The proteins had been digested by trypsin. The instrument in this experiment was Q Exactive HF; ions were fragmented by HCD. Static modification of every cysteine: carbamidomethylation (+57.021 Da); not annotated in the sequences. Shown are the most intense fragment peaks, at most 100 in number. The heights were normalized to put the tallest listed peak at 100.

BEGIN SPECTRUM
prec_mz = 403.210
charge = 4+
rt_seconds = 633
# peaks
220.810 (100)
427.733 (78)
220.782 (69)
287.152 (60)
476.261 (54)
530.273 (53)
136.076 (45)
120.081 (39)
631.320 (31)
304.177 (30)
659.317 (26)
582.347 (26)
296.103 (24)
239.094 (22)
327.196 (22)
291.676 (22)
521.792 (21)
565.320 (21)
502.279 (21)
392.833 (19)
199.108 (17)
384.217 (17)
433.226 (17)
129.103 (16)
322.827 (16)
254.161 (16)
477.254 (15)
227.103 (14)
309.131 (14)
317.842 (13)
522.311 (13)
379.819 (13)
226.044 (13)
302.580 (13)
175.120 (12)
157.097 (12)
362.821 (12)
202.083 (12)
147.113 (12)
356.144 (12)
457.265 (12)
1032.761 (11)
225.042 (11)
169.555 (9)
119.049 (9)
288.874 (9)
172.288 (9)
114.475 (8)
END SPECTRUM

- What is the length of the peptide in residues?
  The peptide has 14 residues.

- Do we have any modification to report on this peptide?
  No modification to report.

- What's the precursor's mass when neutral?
  A neutral mass of 1608.811 Da follows from (m/z − 1.00728) × 4.

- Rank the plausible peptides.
  FRPEEPSNAPGRPR
Certainty: confident, 99%

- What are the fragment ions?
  [(120.081, "imm F"), (175.120, "y_1"), (199.108, "PE-CO internal"), (202.083, "SN internal"), (227.103, "PE internal"), (254.161, "y_2-H2O"), (287.152, "b_2-NH3"), (291.676, "y_5++"), (304.177, "b_2"), (317.842, "y_9+++"), (327.196, "y_6++"), (356.144, "PEE internal"), (384.217, "y_7++"), (427.733, "y_8++"), (476.261, "y_9++"), (502.279, "a_4"), (530.273, "b_4"), (565.320, "y_5-NH3"), (582.347, "y_5"), (631.320, "a_5"), (659.317, "b_5")]

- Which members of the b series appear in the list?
  b2, b4 and b5.

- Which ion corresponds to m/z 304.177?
  For m/z 304.177, the assignment is b_2: the first 2 residues (FR), charge 1+.

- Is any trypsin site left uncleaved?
  No missed sites.

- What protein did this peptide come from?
  protein disulfide-isomerase (BN1205_064730, B9PM19), residues 431 to 444.